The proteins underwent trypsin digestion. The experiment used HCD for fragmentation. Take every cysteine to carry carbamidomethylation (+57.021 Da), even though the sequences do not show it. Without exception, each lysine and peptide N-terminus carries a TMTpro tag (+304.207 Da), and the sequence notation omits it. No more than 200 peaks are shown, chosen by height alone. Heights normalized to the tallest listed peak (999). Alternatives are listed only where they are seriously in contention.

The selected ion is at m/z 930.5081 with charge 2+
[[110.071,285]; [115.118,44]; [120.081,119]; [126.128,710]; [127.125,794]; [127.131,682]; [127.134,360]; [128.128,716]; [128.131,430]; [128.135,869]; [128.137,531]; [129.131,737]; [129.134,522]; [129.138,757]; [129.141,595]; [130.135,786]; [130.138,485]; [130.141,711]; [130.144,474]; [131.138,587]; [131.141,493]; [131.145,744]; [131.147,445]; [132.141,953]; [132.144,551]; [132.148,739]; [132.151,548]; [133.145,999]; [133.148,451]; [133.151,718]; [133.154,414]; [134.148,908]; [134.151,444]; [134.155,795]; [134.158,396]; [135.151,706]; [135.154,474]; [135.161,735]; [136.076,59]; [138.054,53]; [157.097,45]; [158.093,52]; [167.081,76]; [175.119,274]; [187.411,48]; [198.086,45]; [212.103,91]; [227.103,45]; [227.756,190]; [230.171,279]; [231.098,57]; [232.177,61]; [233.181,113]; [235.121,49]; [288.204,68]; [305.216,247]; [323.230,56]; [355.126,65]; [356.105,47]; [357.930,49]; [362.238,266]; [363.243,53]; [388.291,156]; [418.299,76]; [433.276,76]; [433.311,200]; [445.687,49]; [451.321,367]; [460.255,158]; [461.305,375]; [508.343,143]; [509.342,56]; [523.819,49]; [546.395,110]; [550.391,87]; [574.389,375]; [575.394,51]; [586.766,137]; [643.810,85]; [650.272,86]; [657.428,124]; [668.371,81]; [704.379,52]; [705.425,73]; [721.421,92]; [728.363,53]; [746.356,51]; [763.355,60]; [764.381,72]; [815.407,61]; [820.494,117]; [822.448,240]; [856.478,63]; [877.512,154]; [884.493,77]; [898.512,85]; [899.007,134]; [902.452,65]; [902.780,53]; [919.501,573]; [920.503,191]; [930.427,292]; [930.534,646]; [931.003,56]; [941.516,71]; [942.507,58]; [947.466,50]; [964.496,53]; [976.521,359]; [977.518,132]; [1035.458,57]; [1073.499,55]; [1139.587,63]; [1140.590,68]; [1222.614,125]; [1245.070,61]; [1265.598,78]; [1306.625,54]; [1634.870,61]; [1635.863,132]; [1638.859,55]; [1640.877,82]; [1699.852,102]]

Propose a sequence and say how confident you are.
GVLM(ox)YGPPGCGK
How sure: firm

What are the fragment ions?
mz,ion
126.13,tag reporter
127.13,tag reporter
127.13,tag reporter
127.13,tag reporter
128.13,tag reporter
128.13,tag reporter
128.14,tag reporter
128.14,tag reporter
129.13,tag reporter
129.13,tag reporter
129.14,tag reporter
129.14,tag reporter
130.14,tag reporter
130.14,tag reporter
130.14,tag reporter
130.14,tag reporter
131.14,tag reporter
131.14,tag reporter
131.15,tag reporter
131.15,tag reporter
132.14,tag reporter
132.14,tag reporter
132.15,tag reporter
132.15,tag reporter
133.15,tag reporter
133.15,tag reporter
133.15,tag reporter
133.15,tag reporter
134.15,tag reporter
134.15,tag reporter
134.16,tag reporter
134.16,tag reporter
135.15,tag reporter
135.15,tag reporter
135.16,tag reporter
136.08,Y immonium
305.22,intact tag
362.24,b1
363.24,b1 iso1
433.31,a2
451.32,y1
460.26,y6 2+
461.31,b2
508.34,y2
509.34,y2 iso1
546.40,a3
574.39,b3
575.39,b3 iso1
643.81,y9 2+
657.43,b4-CH4SO
668.37,y3
721.42,b4
820.49,b5-CH4SO
822.45,y5
877.51,b6-CH4SO
884.49,b5
898.51,precursor-CH4SO 2+
899.01,precursor-CH4SO 2+ iso1
919.50,y6
920.50,y6 iso1
941.52,b6
976.52,y7
977.52,y7 iso1
1139.59,y8
1140.59,y8 iso1

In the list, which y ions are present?
y1, y2, y3, y5, y6, y7, y8 and y9.